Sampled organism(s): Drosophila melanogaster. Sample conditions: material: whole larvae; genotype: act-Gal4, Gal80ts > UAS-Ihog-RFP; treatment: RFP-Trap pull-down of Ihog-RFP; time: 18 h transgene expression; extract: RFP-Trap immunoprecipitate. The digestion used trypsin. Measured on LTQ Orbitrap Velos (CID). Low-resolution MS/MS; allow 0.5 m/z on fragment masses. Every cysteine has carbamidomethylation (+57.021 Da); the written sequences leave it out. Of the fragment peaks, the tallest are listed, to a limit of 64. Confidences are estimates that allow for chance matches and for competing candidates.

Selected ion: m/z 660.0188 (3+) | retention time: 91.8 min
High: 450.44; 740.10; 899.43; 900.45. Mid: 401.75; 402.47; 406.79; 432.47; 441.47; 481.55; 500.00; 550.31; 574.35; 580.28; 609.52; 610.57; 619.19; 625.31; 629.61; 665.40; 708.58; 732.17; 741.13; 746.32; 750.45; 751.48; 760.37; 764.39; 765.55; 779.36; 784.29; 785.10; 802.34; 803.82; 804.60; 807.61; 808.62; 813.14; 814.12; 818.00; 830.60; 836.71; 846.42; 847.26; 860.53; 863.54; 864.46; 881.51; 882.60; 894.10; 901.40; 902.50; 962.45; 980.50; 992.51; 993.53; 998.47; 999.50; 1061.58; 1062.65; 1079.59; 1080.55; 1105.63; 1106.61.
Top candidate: EEIKPGNLVVPHDFIDR
P(correct): 99%
Modifications: none
Calculated mass: 1977.0320 Da
Mass error: +1.3 ppm
Explained intensity: 52%
Backbone bonds with an ion: 9 of 16
From protein: S-methyl-5'-thioadenosine phosphorylase (Mtap, Q9V813)
Position in protein: 106-122
Residues whose order the peaks leave open: P5-L8, F14-R17
Assigned peaks: 550.31 is y4; 665.40 is y5; 802.34 is y6; 401.75 is y6^2; 899.43 is y7; 450.44 is y7^2; 998.47 is y8; 500.00 is y8^2; 740.10 is y13^2; 803.82 is y14^2; 860.53 is y15^2; 441.47 is b8^2; 980.50 is b9; 1079.59 is b10; 750.45 is b7-18; 1061.58 is b10-18; 779.36 is b14-18^2; 881.51 is b8 or y7-18; 900.45 is y7 13C; 999.50 is y8 13C